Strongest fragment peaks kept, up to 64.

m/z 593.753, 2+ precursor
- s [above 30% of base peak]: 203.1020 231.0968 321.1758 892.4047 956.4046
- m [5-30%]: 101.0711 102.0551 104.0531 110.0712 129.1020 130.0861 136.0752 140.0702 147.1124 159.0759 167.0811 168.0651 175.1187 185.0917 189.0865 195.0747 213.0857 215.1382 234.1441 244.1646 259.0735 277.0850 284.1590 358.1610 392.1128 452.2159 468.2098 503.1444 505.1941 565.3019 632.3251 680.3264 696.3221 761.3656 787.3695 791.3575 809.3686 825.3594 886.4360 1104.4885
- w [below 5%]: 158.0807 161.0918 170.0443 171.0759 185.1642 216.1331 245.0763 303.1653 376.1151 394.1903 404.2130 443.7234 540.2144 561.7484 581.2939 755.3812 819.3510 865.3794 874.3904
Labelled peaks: 102.0551 immonium E, 104.0531 immonium M, 129.1020 y(1)-H2O, 130.0861 y(1)-NH3, 147.1124 y(1), 203.1020 a(2), 213.0857 b(2)-H2O, 216.1331 y(2)-H2O, 231.0968 b(2), 234.1441 y(2), 245.0763 internal ED, 259.0735 internal EM[Oxidation]-H2O, 277.0850 internal EM[Oxidation], 303.1653 y(3)-H2O, 321.1758 y(3), 358.1610 internal EDL, 392.1128 internal M[Oxidation]ED, 452.2159 y(4), 505.1941 internal M[Oxidation]EDL, 561.7484 parent-CH4SO++, 565.3019 y(5), 680.3264 y(6), 791.3575 y(7)-H2O, 809.3686 y(7), 892.4047 y(8)-CH4SO, 956.4046 y(8)
Top hit: TEM[Oxidation]EDLMSSK - 99%
Molecular formula: C46H79N11O21S2 | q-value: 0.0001 | From protein: Myosin-9 (MYH9, P35579) | Position in protein: 1504-1513

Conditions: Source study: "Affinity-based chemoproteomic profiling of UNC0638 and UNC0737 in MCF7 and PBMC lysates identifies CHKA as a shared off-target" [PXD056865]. Organism: Homo sapiens. Recorded for this sample: strain: peripheral blood mononuclear cells; material: whole cell lysate; extract: affinity pull-down on immobilised UNC0965 (biotinylated UNC0638). Protease used: trypsin. MS used: Q Exactive. Processing: isotope clusters collapsed and converted to charge 1; other peaks left as measured.